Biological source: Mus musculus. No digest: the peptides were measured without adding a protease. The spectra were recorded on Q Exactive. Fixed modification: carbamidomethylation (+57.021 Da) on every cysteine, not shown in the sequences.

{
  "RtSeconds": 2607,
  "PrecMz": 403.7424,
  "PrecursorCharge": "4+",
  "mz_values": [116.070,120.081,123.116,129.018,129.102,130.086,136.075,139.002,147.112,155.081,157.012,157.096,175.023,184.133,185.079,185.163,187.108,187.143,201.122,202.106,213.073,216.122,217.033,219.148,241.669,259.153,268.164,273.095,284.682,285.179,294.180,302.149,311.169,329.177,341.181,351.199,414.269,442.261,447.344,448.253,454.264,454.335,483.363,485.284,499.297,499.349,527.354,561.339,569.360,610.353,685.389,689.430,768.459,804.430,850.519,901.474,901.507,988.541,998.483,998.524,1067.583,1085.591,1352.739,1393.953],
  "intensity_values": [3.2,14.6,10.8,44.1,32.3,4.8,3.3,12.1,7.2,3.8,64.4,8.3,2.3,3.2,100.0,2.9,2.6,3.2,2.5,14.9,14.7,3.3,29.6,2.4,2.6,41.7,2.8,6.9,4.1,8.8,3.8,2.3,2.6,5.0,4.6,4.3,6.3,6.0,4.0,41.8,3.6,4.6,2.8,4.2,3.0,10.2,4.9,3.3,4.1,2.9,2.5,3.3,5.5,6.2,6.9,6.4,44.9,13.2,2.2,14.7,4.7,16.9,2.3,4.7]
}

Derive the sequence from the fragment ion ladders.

Precursor m/z = 403.7424, charge = 4+, neutral mass = 1610.940 Da.

y ladder from the C-terminus, baseline water + proton = 19.018:
y1 147.112: +128.094 = K
y2 294.180: +147.068 = F
y3 351.199: +57.019 = G
y4 448.253: +97.054 = P
y5 561.339: +113.086 = L/I
y6 689.430: +128.091 = K
y8 901.507: +212.077 = possibly D + P (order not shown)
y9 988.541: +87.034 = S
y10 1085.591: +97.050 = P
From the final y ion to the whole peptide (MH+): 526.36 = an open gap

With a proton (1.007) as the starting point, the b ladder from the N-terminus reads:
b? 414.269: +413.262 = an open gap
b? 527.354: +113.085 = L/I

These steps get as far as [413.262]LPS[212.077]KLPGFK, leaving the gaps open. Mass does not tell L from I, so L stands for either.

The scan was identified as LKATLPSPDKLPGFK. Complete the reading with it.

Gap 413.262 -> LKAT (413.264)
Gap 212.077 -> PD (212.080)
Whole peptide: calculated 1610.940 Da, measured 1610.940.

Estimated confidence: confident
Annotated peaks: 120.081 (Imm-F) | 129.102 (y1-H2O) | 130.086 (y1-NH3) | 147.112 (y1) | 268.164 (int LPG) | 294.180 (y2) | 302.149 (int PGF) | 341.181 (int PDK) | 351.199 (y3) | 414.269 (b4) | 448.253 (y4) | 454.264 (int PDKL) | 527.354 (b5) | 561.339 (y5) | 689.430 (y6) | 901.507 (y8) | 988.541 (y9) | 1067.583 (y10-H2O) | 1085.591 (y10) | 1352.739 (y13-H2O)